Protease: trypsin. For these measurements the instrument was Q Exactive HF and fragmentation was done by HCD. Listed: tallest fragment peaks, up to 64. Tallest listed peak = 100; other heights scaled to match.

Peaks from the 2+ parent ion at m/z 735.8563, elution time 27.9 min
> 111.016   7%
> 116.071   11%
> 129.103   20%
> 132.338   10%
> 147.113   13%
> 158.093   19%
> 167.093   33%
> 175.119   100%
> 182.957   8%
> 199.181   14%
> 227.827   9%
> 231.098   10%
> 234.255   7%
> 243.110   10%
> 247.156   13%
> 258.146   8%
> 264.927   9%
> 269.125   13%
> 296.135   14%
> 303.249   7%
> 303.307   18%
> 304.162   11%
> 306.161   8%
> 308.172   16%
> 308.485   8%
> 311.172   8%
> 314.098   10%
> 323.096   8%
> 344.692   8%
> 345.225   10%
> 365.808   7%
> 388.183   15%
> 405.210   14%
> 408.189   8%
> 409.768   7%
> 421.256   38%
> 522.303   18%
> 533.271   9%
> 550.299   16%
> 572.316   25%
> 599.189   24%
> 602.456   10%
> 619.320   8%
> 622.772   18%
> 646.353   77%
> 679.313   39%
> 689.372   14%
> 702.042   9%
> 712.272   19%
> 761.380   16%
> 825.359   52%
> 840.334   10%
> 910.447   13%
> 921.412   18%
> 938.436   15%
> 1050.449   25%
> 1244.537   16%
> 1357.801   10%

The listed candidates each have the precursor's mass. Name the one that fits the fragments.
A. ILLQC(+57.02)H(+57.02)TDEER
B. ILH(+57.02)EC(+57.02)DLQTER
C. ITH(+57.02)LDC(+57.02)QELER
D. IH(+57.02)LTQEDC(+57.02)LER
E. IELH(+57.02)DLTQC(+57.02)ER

Answer: B
b and y ions that find a matching peak: 5 for A, 15 for B, 4 for C, 7 for D and 5 for E.

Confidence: probable
Marked peaks: y1-NH3 (158.093), y1 (175.119), a2 (199.181), internal TE (231.098), y2 (304.162), internal LH(+57.02) (308.172), y3-NH3 (388.183), y3 (405.210), b3 (421.256), a4 (522.303), y4 (533.271), b4 (550.299), internal H(+57.02)EC(+57.02)D (599.189), y9++ (622.772), y5 (646.353), y10++ (679.313), y6 (761.380), b6 (825.359), a7 (910.447), y7 (921.412), b7 (938.436), y8 (1050.449), y9 (1244.537)